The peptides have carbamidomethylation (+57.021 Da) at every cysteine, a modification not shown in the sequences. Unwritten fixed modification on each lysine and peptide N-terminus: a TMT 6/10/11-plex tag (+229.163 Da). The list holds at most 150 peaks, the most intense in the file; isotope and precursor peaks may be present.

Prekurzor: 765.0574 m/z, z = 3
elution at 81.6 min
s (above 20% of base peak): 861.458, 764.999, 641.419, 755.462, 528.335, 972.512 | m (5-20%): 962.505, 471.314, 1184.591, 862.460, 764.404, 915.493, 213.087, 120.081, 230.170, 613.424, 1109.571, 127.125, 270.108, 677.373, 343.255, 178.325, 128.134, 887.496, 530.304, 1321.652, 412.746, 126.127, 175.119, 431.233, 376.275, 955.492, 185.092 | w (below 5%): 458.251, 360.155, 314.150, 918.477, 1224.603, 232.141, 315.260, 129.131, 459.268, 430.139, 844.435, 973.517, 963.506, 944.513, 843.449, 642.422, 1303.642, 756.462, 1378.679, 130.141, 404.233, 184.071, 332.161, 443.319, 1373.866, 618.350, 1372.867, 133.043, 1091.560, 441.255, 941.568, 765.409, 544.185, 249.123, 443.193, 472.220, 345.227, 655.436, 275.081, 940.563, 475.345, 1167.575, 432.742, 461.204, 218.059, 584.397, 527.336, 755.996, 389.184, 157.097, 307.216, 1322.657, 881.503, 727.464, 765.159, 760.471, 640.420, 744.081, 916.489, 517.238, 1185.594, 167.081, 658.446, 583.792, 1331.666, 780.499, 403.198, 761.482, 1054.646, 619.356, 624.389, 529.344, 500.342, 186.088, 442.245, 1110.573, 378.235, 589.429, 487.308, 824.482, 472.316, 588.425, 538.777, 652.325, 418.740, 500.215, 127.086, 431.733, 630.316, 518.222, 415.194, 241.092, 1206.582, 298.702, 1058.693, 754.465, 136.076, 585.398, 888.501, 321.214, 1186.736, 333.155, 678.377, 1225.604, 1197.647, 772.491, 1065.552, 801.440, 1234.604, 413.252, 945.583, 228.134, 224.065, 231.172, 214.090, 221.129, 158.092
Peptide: LQGINCGPDFTPSFANLGR, probability 0.99
PTMs: only the fixed ones | Monoisotopic mass: 2292.1524 Da | Explained intensity: 74% | Bond coverage: 17 of 18 | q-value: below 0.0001 | Organism: Homo sapiens | Observed mass: 2292.150 Da | Order not fixed by the main ion series: P12-S13
Interpreted peaks: 120.081 imm(F); 126.127 tag reporter; 127.125 tag reporter; 128.134 tag reporter; 129.131 tag reporter; 130.141 tag reporter; 133.043 imm(C(cam)); 157.097 internal PS-CO; 158.092 y1-NH3; 167.081 internal PS-H2O; 175.119 y1; 185.092 internal PS; 186.088 internal QG; 213.087 internal PD; 214.090 internal PD isotope; 218.059 internal CG; 221.129 internal FT-CO; 228.134 internal IN; 230.170 intact tag; 231.172 intact tag isotope; 232.141 y2; 249.123 internal FT; 270.108 internal GPD; 275.081 internal NC; 314.150 internal PSF-H2O; 315.260 a1; 332.161 internal PSF; 333.155 internal FAN; 343.255 b1; 345.227 y3; 360.155 internal PDF; 403.198 internal PSFA; 430.139 internal CGPD; 431.233 y8 2+; 431.733 y8 2+ isotope; 441.255 y4-H2O; 442.245 y4-NH3; 443.319 a2; 459.268 y4; 461.204 internal PDFT; 471.314 b2; 472.316 b2 isotope; 500.342 a3; 517.238 internal PSFAN; 528.335 b3; 529.344 b3 isotope; 530.304 y5; 613.424 a4; 624.389 b4-NH3; 641.419 b4; 642.422 b4 isotope; 652.325 y12-H2O 2+; 677.373 y6; 678.377 y6 isotope; 727.464 a5; 755.462 b5; 756.462 b5 isotope; 843.449 y8-H2O; 844.435 y8-NH3; 861.458 y8; 862.460 y8 isotope; 887.496 a6; 888.501 a6 isotope; 915.493 b6; 916.489 b6 isotope; 944.513 a7; 955.492 b7-NH3; 962.505 y9; 963.506 y9 isotope; 972.512 b7; 973.517 b7 isotope; 1091.560 y10-H2O; 1109.571 y10; 1110.573 y10 isotope; 1167.575 b9-NH3; 1184.591 b9; 1185.594 b9 isotope; 1206.582 y11-H2O; 1224.603 y11; 1225.604 y11 isotope; 1303.642 y12-H2O; 1321.652 y12; 1322.657 y12 isotope; 1331.666 b10; 1378.679 y13

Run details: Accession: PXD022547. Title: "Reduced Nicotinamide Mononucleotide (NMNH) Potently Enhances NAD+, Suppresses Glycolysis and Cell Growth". Taxon: Homo sapiens. Recorded for this sample: material: cultured cells. Protein digestion was performed with trypsin. The peptide ions were fragmented by HCD; the mass spectrometer was Orbitrap Fusion Lumos.